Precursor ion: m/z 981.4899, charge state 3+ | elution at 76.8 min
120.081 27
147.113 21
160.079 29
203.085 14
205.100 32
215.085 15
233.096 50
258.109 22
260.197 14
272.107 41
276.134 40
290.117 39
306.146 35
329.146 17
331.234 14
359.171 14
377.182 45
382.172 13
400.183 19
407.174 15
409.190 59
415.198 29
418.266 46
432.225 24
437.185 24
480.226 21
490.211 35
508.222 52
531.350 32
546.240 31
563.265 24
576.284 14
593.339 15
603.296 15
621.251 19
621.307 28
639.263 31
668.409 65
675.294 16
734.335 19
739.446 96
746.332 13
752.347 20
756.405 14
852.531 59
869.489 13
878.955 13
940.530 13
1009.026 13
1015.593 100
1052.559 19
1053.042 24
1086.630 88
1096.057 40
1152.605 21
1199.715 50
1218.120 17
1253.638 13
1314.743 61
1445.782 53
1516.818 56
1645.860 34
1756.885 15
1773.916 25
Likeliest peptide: MTGFAMLSSGSVQEAMDLAYIAHLSAIK 99%
Intensity explained: 81%
Bond coverage: 23 of 27
Measured neutral mass: 2941.448 Da
Order taken from the database: M1-T2, G10-V12
Annotation:
120.081 27 immonium F
147.113 21 y1
160.079 29 none
203.085 14 internal AM
205.100 32 a2
215.085 15 b2-18
233.096 50 b2
258.109 22 internal QE
260.197 14 y2
272.107 41 b3-18
276.134 40 internal GFA
290.117 39 b3
306.146 35 internal TGF
329.146 17 internal QEA
331.234 14 y3
359.171 14 none
377.182 45 internal TGFA
382.172 13 none
400.183 19 none
407.174 15 internal GFAM
409.190 59 a4
415.198 29 none
418.266 46 y4
432.225 24 none
437.185 24 b4
480.226 21 a5
490.211 35 b5-18
508.222 52 b5
531.350 32 y5
546.240 31 none
563.265 24 none
576.284 14 none
593.339 15 none
603.296 15 none
621.251 19 b6-18
621.307 28 none
639.263 31 b6
668.409 65 y6
675.294 16 none
734.335 19 b7-18
739.446 96 y7
746.332 13 none
752.347 20 b7
756.405 14 none
852.531 59 y8
869.489 13 none
878.955 13 y16-17^2
940.530 13 none
1009.026 13 y19^2
1015.593 100 y9
1052.559 19 none
1053.042 24 none
1086.630 88 y10
1096.057 40 y21^2
1152.605 21 y22^2
1199.715 50 y11
1218.120 17 y23^2
1253.638 13 y24^2
1314.743 61 y12
1445.782 53 y13
1516.818 56 y14
1645.860 34 y15
1756.885 15 y16-17
1773.916 25 y16

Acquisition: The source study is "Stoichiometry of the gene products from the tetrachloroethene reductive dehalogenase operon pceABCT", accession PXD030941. Origin (species): Dehalobacter restrictus. Proteins were subjected to digestion with trypsin. The instrument in this experiment was Orbitrap Exploris 480; ions were fragmented by HCD.